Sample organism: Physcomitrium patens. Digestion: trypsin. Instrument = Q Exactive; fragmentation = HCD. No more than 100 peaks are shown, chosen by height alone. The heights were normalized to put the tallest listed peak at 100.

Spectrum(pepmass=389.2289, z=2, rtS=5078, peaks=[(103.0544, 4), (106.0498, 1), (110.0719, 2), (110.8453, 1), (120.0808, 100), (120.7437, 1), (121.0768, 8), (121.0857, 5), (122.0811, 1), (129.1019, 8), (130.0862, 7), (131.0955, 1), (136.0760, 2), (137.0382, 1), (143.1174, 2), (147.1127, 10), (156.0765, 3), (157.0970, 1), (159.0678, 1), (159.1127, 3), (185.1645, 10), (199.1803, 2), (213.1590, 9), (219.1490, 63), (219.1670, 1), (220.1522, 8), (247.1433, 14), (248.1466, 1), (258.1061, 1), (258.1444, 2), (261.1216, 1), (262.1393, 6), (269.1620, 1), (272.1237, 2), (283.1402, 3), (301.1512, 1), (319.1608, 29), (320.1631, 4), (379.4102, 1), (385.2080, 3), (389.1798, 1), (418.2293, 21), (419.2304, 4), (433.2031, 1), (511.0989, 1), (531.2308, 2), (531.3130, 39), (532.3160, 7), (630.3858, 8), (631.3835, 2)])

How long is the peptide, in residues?
7 residues.

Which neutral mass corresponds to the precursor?
Neutral mass = 2 × (m/z − 1.00728) = 776.443 Da.

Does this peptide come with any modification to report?
No modifications to list.

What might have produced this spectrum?
FVIVGDK - 99%

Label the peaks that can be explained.
- y1 +K, 147.1127
- y2 +D, 262.1393
- y3 +G, 319.1608
- y4 +V, 418.2293
- y5 +I, 531.3130
- y6 +V, 630.3858
- b2 +FV, 247.1433
- y1-H2O, 129.1019
- y1-NH3, 130.0862
- y3-H2O, 301.1512
- a2, 219.1490
- internal-VG, 157.0970
- internal-VI-CO, 185.1645
- internal-VI, 213.1590
- internal-VGD, 272.1237
- internal-IVGD, 385.2080
- imm. F, 120.0808
- imm. F 13C, 121.0857
- a2 13C, 220.1522
- b2 13C, 248.1466
- y3 13C, 320.1631
- y4 13C, 419.2304
- y5 13C, 532.3160
- y6 13C, 631.3835

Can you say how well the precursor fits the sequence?
Theoretical m/z = 389.2289, thus error = 0.0 ppm.

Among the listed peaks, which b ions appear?
b2.

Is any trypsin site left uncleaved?
No, none.

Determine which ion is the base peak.
The signal at m/z 120.0808 corresponds to imm. F, namely the immonium ion of phenylalanine.